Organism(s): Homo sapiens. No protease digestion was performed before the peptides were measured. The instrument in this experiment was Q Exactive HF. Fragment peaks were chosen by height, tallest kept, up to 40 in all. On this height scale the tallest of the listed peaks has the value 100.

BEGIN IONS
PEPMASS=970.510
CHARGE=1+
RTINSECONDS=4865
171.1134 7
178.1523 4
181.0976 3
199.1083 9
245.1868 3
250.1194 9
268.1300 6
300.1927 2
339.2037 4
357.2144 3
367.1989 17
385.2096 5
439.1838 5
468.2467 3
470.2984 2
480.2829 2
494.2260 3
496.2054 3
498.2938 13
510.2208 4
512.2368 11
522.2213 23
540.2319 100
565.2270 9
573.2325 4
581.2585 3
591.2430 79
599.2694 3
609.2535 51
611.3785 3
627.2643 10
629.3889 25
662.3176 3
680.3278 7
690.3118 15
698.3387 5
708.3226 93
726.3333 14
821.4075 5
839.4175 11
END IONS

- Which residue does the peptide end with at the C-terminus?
  L/I, leucine or isoleucine.

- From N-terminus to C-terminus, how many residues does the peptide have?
  It contains 9 residues.

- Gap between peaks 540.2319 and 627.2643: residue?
  The difference is 87.0324, which corresponds to serine (S), residue mass 87.0320.

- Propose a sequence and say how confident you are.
  [-17.0265]-QETPTSVLL
Certainty: 99%

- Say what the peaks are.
  171.1134 = int TP-28; 181.0976 = int TP-18; 199.1083 = int TP; 245.1868 = y2; 300.1927 = int SVL; 385.2096 = int PTSV; 439.1838 = b4; 498.2938 = int PTSVL; 512.2368 = a5; 522.2213 = b5-18; 540.2319 = b5; 599.2694 = a6; 609.2535 = b6-18; 611.3785 = y6-18; 627.2643 = b6; 629.3889 = y6; 698.3387 = a7; 708.3226 = b7-18; 726.3333 = b7; 821.4075 = b8-18; 839.4175 = b8

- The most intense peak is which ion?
  You are looking at b5 at m/z 540.2319, which corresponds to the first 5 residues (QETPT), charge 1+.

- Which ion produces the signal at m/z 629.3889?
  m/z 629.3889 is y6: the last 6 residues (PTSVLL), charge 1+.

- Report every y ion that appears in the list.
  y2 and y6.

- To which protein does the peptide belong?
  Antiviral innate immune response effector IFIT1 (IFIT1, P09914), residues 279 to 287.